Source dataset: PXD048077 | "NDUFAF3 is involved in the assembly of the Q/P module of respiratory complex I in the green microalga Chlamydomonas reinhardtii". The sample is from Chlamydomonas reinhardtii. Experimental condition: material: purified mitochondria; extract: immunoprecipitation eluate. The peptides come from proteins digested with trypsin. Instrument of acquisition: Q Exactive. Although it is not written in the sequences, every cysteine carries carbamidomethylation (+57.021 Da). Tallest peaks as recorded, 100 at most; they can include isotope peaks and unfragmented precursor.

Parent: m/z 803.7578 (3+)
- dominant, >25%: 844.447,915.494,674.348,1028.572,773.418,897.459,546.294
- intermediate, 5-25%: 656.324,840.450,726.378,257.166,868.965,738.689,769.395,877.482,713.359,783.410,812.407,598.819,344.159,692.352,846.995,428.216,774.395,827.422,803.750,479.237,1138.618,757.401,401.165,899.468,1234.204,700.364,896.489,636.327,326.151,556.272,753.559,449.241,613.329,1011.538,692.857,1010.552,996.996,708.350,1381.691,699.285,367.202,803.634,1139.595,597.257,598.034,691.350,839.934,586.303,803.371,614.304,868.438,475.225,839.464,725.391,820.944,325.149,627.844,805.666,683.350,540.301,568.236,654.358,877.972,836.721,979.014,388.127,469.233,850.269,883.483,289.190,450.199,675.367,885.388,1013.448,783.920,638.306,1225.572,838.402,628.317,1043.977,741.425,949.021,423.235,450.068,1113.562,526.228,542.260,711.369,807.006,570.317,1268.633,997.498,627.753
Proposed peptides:
* LAAAEEALAGLQGGELAAVQEQAAK 99%
Modifications: none | Backbone bonds with an ion: 13 of 24 | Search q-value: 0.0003 | Precursor neutral mass: 2408.252 Da
Matched peaks:
289.190: y3
401.165: AAEE internal
428.216: AVQE internal
449.241: y9-H2O++
546.294: y5
570.317: y11-H2O++
598.819: y12-H2O++
636.327: y13++
638.306: b7-H2O
656.324: b7
674.348: y6
691.350: y14-H2O++
700.364: y14++
769.395: b8
773.418: y7
812.407: y17-NH3++
820.944: y17++
827.422: y8-NH3
840.450: b9
844.447: y8
868.965: y18-NH3++
877.482: y18++
897.459: b10
915.494: y9
1010.552: b11
1011.538: y10-NH3
1028.572: y10
1138.618: b12
1139.595: y11-H2O
1381.691: b15